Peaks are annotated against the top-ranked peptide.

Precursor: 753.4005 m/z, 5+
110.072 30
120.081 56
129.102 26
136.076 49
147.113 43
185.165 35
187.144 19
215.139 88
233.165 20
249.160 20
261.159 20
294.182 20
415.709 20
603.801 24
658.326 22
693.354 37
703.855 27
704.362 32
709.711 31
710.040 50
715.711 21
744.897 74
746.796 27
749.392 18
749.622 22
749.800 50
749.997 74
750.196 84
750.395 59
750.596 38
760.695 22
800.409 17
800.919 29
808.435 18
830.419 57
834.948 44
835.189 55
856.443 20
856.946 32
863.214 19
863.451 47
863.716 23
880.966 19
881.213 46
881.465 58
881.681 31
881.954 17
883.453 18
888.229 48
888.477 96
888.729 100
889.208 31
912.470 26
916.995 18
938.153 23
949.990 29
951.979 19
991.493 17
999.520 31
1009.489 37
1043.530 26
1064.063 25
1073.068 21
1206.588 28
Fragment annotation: 215.139 a2, 750.196 prec-NH3^5 13C, 749.997 prec-NH3^5, 750.395 prec-NH3^5 13C2, 830.419 y7, 120.081 imm. F, 749.800 prec-H2O^5, 136.076 imm. Y, 147.113 y1, 750.596 prec-NH3^5 13C3, 693.354 y6, 704.362 y12++ 13C, 110.072 imm. H, 800.919 y14-H2O++, 1206.588 y10, 703.855 y12++, 129.102 y1-H2O, 912.470 y8-NH3, 1043.530 y9, 1064.063 b20-H2O++, 603.801 y10++, 715.711 b20+++, 1073.068 b20++, 261.159 y4++, 294.182 y2, 415.709 y7++
Proposed sequence: EIAIHIGDRDNAVRNAALNTIVTVYNVHGDQVFK, 90%
Mods: none; Chemical formula: C165H264N50O51; Precursor error: +1.6 ppm; Share of listed intensity explained: 44%; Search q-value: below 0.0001; Protein match: Cytoskeleton-associated protein 5 (Ckap5, A2AGT5); Residues: 1370-1403; Organism: Mus musculus; Measured neutral mass: 3761.966 Da

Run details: Sample from Mus musculus. The sample: strain: C57BL/10J; extract: SDS lysate, MED FASP LysC and trypsin digest. Proteins were subjected to digestion with trypsin. MS/MS on Q Exactive HF, fragmentation by HCD.